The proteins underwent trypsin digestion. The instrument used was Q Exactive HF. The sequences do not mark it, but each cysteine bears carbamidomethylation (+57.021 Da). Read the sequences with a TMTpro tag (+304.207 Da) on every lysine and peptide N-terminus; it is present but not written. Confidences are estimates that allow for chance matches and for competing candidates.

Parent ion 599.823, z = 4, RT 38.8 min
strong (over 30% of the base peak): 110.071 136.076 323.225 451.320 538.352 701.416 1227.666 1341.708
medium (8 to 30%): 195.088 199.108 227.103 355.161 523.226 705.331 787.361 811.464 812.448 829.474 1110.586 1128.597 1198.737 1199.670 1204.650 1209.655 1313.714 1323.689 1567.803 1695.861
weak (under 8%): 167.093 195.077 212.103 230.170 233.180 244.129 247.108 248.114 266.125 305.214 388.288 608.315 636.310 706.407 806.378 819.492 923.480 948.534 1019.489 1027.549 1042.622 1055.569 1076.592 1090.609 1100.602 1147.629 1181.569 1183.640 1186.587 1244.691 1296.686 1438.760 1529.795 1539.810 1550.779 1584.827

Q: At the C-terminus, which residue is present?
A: Lysine [K].

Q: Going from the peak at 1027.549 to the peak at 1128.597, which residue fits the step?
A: With a residue mass of 101.048, threonine (T) matches the gap of 101.048.

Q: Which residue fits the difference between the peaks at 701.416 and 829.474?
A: The two peaks differ by 128.058; this matches glutamine (Q), residue mass 128.059.

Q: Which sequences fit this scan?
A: HGAGAEISTVNPEQYSK
Match confidence: almost certain
Could also be: none close

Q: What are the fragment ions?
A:
mz,ion
110.071,imm. H
136.076,imm. Y
199.108,internal-PE-CO
212.103,internal-NP
227.103,internal-PE
305.214,intact tag
355.161,internal-PEQ
451.320,y_1
538.352,y_2
701.416,y_3
811.464,y_4-H2O
812.448,y_4-NH3
829.474,y_4
1027.549,b_8
1055.569,y_6
1100.602,a_9
1110.586,b_9-H2O
1128.597,b_9
1199.670,a_10
1209.655,b_10-H2O
1227.666,b_10
1313.714,a_11
1323.689,b_11-H2O
1341.708,b_11
1438.760,b_12
1539.810,a_13
1550.779,b_13-NH3
1567.803,b_13
1695.861,b_14

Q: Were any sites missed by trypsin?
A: There are none.

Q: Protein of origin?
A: Phosphatidylinositol 5-phosphate 4-kinase type-2 alpha (Pip4k2a, Q9R0I8), residues 379 to 395; the same sequence is also encoded elsewhere (other genes: 2).

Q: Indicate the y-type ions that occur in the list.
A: y1, y2, y3, y4 and y6.